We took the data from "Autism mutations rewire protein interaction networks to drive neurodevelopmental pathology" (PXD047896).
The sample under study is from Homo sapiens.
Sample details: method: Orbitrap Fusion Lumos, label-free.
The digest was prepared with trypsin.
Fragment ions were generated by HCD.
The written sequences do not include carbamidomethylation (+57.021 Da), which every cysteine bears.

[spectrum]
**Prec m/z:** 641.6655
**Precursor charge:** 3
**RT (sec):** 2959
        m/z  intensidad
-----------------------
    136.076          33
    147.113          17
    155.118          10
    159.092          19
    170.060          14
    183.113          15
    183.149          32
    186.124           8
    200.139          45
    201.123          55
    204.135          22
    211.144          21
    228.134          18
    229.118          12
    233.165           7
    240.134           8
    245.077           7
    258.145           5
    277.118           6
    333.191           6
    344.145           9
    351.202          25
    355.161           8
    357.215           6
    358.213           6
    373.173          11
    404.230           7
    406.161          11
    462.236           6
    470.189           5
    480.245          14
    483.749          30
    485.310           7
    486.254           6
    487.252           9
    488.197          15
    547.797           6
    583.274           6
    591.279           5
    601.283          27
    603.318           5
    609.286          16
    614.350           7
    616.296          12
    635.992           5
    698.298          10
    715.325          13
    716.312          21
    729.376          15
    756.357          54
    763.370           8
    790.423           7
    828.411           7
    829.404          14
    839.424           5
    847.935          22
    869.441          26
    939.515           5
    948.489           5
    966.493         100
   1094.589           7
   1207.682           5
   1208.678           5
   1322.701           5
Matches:
1) N[Deamidated]LDEKDLKPLFEEFGK (prob. 0.90)
2) NLDEKDLKPLFEEFGK via the M+1 peak (prob. 0.05)
Either deamidation, or the instrument picked a heavier isotope.
Modified residues: deamidation on N1
Explained intensity: 76%
Bond coverage: 14 of 15
Taxon: Homo sapiens
Neutral mass: 1921.975 Da
Interpreted peaks for the leading candidate:
147.113  y_1 +K
204.135  y_2 +G
351.202  y_3 +F
480.245  y_4 +E
609.286  y_5 +E
756.357  y_6 +F
869.441  y_7 +L
966.493  y_8 +P
483.749  y_8++
1094.589  y_9 +K
547.797  y_9++
1207.682  y_10 +L
1322.701  y_11 +D
790.423  y_13++ +EK
847.935  y_14++ +D
603.318  y_15+++ +L
229.118  b_2 +N[Deamidated]L
344.145  b_3 +D
601.283  b_5 +EK
716.312  b_6 +D
186.124  y_2-H2O
333.191  y_3-H2O
462.236  y_4-H2O
591.279  y_5-H2O
948.489  y_8-H2O
839.424  y_14-NH3++
583.274  b_5-H2O
698.298  b_6-H2O
201.123  a_2
635.992  precursor-NH3+++
183.149  int(PL-CO)
211.144  int(PL)
240.134  int(EK-H2O)
245.077  int(DE)
258.145  int(EK)
277.118  int(FE)
355.161  int(DEK-H2O)
357.215  int(KDL)
358.213  int(PLF)
373.173  int(DEK)
406.161  int(FEE)
485.310  int(KDLK)
486.254  int(LDEK)
487.252  int(PLFE)
488.197  int(DEKD)
616.296  int(PLFEE)
763.370  int(PLFEEF)
1208.678  y_10 13C